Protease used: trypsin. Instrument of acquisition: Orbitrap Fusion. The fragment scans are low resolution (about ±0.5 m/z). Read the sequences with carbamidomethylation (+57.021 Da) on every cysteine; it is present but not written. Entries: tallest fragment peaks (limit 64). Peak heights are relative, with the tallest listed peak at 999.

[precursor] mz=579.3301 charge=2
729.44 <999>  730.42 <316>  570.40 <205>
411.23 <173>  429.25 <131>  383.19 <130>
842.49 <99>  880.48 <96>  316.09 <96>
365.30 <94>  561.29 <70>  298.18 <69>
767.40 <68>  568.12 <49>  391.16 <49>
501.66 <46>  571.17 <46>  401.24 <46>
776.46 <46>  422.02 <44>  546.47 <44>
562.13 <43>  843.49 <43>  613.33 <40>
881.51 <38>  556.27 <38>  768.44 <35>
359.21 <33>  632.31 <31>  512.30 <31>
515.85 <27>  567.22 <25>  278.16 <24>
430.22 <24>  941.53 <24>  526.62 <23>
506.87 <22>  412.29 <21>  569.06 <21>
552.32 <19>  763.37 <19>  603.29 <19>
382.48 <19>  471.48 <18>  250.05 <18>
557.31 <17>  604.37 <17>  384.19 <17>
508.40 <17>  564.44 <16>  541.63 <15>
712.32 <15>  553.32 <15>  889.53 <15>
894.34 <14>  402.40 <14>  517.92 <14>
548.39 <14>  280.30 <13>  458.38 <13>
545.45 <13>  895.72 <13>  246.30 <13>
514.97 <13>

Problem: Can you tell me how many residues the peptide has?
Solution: Residues: 11.

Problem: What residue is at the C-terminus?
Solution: Arginine (R).

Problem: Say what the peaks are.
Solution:
y3: 359.21
y6: 632.31
y7: 729.44
y7²⁺: 365.30
y8: 842.49
y9: 941.53
b3: 316.09
b4: 429.25
b6: 613.33
b3-H2O: 298.18
b4-H2O: 411.23
a4: 401.24
precursor-H2O²⁺: 570.40
b4-H2O+i: 412.29
b4+i: 430.22
y7+i: 730.42
y8+i: 843.49

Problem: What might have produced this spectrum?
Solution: {"ESVLPSSVIAR": "confident, 99%"}

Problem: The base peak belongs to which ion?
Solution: The peak at m/z 729.44 is y7: the last 7 residues (PSSVIAR), charge 1+.

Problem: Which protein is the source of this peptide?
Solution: transketolase (KP509_24G032100, A0A8T2RVS4), residues 748 to 758.

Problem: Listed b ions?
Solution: b3, b4 and b6.